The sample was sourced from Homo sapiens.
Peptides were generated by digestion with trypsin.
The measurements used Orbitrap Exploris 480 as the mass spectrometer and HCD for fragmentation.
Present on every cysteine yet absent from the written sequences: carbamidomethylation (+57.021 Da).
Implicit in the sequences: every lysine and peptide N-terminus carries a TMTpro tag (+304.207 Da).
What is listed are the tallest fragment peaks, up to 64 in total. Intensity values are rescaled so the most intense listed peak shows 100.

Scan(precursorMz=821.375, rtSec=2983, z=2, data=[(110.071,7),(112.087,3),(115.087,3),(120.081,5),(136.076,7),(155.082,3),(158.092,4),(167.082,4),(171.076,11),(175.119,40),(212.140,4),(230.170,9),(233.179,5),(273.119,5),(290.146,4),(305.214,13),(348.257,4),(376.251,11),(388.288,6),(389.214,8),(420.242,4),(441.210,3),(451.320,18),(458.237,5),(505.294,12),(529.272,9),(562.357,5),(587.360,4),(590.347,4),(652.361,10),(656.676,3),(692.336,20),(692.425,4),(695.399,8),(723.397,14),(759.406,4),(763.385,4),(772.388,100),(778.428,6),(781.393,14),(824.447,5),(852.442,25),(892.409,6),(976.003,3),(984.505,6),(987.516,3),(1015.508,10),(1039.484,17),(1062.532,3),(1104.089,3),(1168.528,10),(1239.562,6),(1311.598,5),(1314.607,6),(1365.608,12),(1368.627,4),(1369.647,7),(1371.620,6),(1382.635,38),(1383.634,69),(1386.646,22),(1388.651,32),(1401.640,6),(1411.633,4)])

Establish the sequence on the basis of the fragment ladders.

Precursor m/z = 821.375, charge = 2+, neutral mass = 1640.735 Da.

Start at 19.018 (water plus a proton) and follow the y series from the C-terminus:
y1 175.119: +156.101 = R
y2 290.146: +115.027 = D
y3 389.214: +99.068 = V
Taking the last y ion from MH+ leaves 1252.53 = a gap, not read here

b series, N-terminal residue first, counted from a proton (1.007):
b1 376.251: +375.244 = A with the terminal +304.21
b2 505.294: +129.043 = E
b3 652.361: +147.067 = F
b4 723.397: +71.036 = A
b5 852.442: +129.045 = E
b6 1015.508: +163.066 = Y

The complement of y 389.214 lies 238.03 from b 1015.508: a gap, not read here

That gives AEFAEY[238.03 Da]VDR; these steps do not settle the rest.

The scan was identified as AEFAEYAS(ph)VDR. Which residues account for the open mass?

AS(ph) weighs 238.035, for the gap of 238.03.
Its calculated mass is 1640.741 Da, and the precursor gives 1640.735.

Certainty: 99%
What each peak is: 112.087 -> R-17 immonium; 120.081 -> F immonium; 136.076 -> Y immonium; 158.092 -> y1-17; 175.119 -> y1; 273.119 -> y2-17; 290.146 -> y2; 305.214 -> intact tag; 348.257 -> a1; 376.251 -> b1; 389.214 -> y3; 458.237 -> y4-98; 505.294 -> b2; 529.272 -> y5-98; 652.361 -> b3; 692.336 -> y6-98; 723.397 -> b4; 772.388 -> parent-98^2; 824.447 -> a5; 852.442 -> b5; 892.409 -> y8-98; 987.516 -> a6; 1015.508 -> b6; 1039.484 -> y9-98; 1168.528 -> y10-98; 1369.647 -> b10-98